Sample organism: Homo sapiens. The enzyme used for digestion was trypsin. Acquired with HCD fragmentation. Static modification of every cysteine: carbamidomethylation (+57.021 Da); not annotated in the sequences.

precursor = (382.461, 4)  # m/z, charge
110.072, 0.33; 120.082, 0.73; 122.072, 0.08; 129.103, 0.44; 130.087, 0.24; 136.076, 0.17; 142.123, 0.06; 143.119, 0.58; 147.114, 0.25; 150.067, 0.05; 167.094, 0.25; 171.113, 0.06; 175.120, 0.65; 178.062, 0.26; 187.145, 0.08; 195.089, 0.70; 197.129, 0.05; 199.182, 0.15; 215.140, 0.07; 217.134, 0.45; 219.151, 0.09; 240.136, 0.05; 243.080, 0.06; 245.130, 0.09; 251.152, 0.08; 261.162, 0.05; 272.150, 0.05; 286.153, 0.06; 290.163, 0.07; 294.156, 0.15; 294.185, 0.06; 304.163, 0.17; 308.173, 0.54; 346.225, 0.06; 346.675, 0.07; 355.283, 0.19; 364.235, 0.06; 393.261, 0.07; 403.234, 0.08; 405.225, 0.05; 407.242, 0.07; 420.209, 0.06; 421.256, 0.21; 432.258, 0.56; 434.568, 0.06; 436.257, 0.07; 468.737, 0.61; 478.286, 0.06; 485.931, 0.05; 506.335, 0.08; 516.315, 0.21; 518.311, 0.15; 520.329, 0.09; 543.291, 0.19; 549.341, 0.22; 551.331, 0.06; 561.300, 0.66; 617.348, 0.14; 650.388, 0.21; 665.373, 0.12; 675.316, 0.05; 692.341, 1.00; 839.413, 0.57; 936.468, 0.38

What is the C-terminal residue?
Residue: arginine (R).

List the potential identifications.
1) AVGHLIPFMEKER (99%)

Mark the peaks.
y1 = 175.12, y2 = 304.16, y3 = 432.26, y4 = 561.30, y5 = 692.34, y5 2+ = 346.68, y6 = 839.41, y6 2+ = 420.21, y7 = 936.47, y7 2+ = 468.74, y12 3+ = 485.93, b2 = 171.11, y2-H2O = 286.15, y4-H2O = 543.29, y4-H2O 2+ = 272.15, y5-NH3 = 675.32, a2 = 143.12, GH-CO internal = 167.09, GH internal = 195.09, PF-CO internal = 217.13, PF internal = 245.13, HL internal = 251.15, VGH internal = 294.16, GHL internal = 308.17, HLI internal = 364.24, VGHL internal = 407.24, GHLI internal = 421.26, immonium H = 110.07, immonium F = 120.08

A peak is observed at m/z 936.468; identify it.
m/z 936.468 corresponds to y7, i.e. the last 7 residues (PFMEKER), charge 1+.

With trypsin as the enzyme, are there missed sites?
Cleavage was missed after K11, for a total of 1.